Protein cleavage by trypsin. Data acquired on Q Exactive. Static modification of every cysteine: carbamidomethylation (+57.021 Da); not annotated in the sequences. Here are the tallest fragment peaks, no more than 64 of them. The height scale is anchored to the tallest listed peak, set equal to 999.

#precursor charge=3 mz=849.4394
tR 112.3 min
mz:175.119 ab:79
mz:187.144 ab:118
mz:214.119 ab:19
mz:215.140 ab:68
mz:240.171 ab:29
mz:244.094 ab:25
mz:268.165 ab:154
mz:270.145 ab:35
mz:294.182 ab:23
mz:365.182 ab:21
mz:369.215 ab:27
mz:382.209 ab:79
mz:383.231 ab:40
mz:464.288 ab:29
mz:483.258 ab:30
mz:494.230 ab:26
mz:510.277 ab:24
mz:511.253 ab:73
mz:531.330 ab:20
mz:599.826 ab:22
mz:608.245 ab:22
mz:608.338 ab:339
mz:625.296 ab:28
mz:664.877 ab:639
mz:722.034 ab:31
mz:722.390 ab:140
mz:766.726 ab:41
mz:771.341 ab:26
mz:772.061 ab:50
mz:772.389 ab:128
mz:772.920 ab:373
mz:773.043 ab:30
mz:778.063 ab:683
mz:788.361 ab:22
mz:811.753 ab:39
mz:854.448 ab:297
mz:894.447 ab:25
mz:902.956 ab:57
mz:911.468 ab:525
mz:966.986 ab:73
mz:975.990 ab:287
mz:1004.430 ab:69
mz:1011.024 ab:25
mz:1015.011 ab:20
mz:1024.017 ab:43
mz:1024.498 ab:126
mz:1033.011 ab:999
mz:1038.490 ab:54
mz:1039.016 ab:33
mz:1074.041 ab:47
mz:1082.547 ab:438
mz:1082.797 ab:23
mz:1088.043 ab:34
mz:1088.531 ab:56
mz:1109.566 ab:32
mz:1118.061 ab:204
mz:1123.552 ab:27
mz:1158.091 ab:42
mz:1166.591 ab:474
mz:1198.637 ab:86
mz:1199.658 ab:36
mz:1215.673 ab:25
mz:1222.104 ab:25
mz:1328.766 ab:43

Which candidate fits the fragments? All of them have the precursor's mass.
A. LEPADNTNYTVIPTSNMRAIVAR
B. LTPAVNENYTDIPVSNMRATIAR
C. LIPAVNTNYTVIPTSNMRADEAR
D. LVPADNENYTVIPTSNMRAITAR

Answer: B, LTPAVNENYTDIPVSNMRATIAR.

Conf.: 99%
Peak identities:
- 175.119: y1+
- 531.330: y5+
- 510.277: y9++
- 1215.673: y11+
- 608.338: y11++
- 1328.766: y12+
- 664.877: y12++
- 722.390: y13++
- 772.920: y14++
- 854.448: y15++
- 911.468: y16++
- 975.990: y17++
- 1033.011: y18++
- 1082.547: y19++
- 1118.061: y20++
- 1166.591: y21++
- 778.063: y21+++
- 215.140: b2+
- 383.231: b4+
- 1198.637: y11-NH3+
- 599.826: y11-NH3++
- 902.956: y16-NH3++
- 966.986: y17-H2O++
- 1024.017: y18-H2O++
- 1024.498: y18-NH3++
- 1074.041: y19-NH3++
- 1109.566: y20-NH3++
- 1158.091: y21-NH3++
- 294.182: b3-H2O+
- 464.288: b5-H2O+
- 187.144: a2+
- 214.119: internal VN
- 244.094: internal NE
- 268.165: internal PAV
- 270.145: internal TPA
- 369.215: internal TPAV
- 382.209: internal PAVN
- 511.253: internal PAVNE
- 625.296: internal PAVNEN